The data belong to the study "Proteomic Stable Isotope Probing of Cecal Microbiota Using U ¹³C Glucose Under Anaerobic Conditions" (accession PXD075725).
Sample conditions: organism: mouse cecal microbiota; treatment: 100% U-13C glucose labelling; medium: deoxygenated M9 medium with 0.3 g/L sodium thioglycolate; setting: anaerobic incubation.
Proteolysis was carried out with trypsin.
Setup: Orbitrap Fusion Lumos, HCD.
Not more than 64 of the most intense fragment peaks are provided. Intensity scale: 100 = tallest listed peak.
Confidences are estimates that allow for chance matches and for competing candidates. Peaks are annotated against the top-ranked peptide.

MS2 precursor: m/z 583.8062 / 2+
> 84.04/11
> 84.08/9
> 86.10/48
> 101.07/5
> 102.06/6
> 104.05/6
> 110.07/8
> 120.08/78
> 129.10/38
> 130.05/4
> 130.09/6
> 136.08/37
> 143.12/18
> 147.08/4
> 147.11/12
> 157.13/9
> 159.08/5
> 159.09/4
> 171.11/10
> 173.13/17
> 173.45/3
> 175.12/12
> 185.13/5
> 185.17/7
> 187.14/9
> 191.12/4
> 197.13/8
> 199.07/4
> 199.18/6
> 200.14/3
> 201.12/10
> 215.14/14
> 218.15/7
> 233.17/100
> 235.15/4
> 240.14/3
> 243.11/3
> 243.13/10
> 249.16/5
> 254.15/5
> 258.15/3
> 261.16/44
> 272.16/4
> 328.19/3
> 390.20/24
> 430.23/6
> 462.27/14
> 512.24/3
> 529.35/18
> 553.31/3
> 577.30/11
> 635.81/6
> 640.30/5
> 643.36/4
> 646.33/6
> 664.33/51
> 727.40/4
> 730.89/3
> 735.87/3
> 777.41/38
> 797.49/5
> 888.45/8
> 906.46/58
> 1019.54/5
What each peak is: y1 +R = 175.12, y4 +SSL = 462.27, y5 +D = 577.30, y6 +S = 664.33, y7 +I = 777.41, y8 +E = 906.46, y9 +L = 1019.54, b2 +FL = 261.16, b3 +E = 390.20, y8-H2O = 888.45, a2 = 233.17, internal IS-CO = 173.13, internal IS = 201.12, internal LE-CO = 215.14, internal LE = 243.13, immonium E-H2O = 84.04, immonium L/I = 86.10, immonium E = 102.06, immonium F = 120.08
Top candidate: FLEISDSSLR
Conf.: near certain, 99%
Modifications: none; Calculated mass: 1165.5979 Da; Precursor mass error: -0.0 ppm; Measured neutral mass: 1165.598 Da; Peptide ends: one end was not made by the enzyme; Residues whose order the peaks leave open: S7-L9